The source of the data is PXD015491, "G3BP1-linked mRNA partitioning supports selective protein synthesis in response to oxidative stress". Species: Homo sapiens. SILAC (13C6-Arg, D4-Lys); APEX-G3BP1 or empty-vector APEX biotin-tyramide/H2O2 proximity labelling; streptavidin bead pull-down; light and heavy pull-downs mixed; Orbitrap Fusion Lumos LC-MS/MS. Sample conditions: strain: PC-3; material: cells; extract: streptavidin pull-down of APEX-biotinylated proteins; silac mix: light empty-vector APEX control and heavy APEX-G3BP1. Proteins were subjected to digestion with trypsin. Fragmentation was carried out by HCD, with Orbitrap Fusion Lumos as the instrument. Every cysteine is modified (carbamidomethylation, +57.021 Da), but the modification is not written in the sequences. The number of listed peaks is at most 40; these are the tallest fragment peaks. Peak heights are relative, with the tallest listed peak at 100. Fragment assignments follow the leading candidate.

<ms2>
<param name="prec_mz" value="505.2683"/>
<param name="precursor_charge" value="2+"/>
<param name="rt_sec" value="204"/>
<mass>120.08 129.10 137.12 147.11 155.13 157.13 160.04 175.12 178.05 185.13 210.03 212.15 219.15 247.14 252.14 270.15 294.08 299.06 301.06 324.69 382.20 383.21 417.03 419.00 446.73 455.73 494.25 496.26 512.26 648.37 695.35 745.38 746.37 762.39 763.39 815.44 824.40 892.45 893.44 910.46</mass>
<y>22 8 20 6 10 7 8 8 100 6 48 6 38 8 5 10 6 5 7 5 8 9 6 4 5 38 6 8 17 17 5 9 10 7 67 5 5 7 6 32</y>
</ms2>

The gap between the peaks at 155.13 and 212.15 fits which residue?
Observed difference: 57.02. Matching residue: glycine (G). Residue mass: 57.02.

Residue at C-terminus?
K (lysine).

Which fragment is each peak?
155.13 is y(1) +K[Label:13C(6)15N(2)], 212.15 is y(2) +G, 383.21 is y(4) +GN, 512.26 is y(5) +E, 648.37 is y(6) +K[Label:13C(6)15N(2)], 324.69 is y(6)^2, 763.39 is y(7) +D, 382.20 is y(7)^2, 910.46 is y(8) +F, 455.73 is y(8)^2, 247.14 is b(2) +VF, 137.12 is y(1)-H2O, 494.25 is y(5)-H2O, 745.38 is y(7)-H2O, 746.37 is y(7)-NH3, 892.45 is y(8)-H2O, 893.44 is y(8)-NH3, 446.73 is y(8)-H2O^2, 219.15 is a(2), 252.14 is int DK[Label:13C(6)15N(2)], 120.08 is Imm-F

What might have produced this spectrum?
VFDK[Label:13C(6)15N(2)]EGNGK[Label:13C(6)15N(2)]
Match confidence: 99%

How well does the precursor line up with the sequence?
The m/z calculates to 505.2678, so the error is +0.9 ppm.

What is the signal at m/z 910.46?
m/z 910.46, ion y(8), the last 8 residues (FDKEGNGK), charge 1+.

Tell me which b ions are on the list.
b2.